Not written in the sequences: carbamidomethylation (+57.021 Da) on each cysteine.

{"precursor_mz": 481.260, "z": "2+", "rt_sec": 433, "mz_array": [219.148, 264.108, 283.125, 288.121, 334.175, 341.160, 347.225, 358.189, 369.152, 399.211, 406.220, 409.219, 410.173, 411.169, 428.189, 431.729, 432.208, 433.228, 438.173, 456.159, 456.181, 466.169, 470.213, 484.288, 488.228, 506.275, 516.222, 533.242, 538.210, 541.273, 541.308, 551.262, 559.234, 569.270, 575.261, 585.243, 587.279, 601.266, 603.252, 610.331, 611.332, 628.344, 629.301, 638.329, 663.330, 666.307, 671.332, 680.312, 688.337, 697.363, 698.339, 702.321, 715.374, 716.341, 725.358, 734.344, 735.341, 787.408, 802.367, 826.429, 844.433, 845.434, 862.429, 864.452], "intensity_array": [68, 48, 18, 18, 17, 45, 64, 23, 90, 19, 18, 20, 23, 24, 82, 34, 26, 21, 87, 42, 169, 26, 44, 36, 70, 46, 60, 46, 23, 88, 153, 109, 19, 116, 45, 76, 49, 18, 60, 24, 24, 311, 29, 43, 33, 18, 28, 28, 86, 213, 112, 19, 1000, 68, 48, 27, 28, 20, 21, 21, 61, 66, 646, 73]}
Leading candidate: VFSSGHSLK
Chance of being right: 0.99
Molecular formula: C43H68N12O13; Calculated monoisotopic mass: 960.5029 Da; Explained intensity: 58%; Backbone bonds with an ion: 7 of 8; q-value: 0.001; Precursor neutral mass: 960.505 Da
Peak assignments:
m/z 219.148: a_2
m/z 334.175: b_3
m/z 347.225: y_3
m/z 358.189: y_7++
m/z 369.152: internal SSGH
m/z 431.729: y_8++
m/z 484.288: y_4
m/z 541.308: y_5
m/z 610.331: y_6-H2O
m/z 628.344: y_6
m/z 697.363: y_7-H2O
m/z 698.339: y_7-NH3
m/z 702.321: b_7
m/z 715.374: y_7
m/z 844.433: y_8-H2O
m/z 845.434: y_8-H2O isotope
m/z 862.429: y_8

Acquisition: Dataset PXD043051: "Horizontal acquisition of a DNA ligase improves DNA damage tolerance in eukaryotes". The sample derives from Adineta vaga. The protease here was trypsin. These spectra were measured on timsTOF Pro.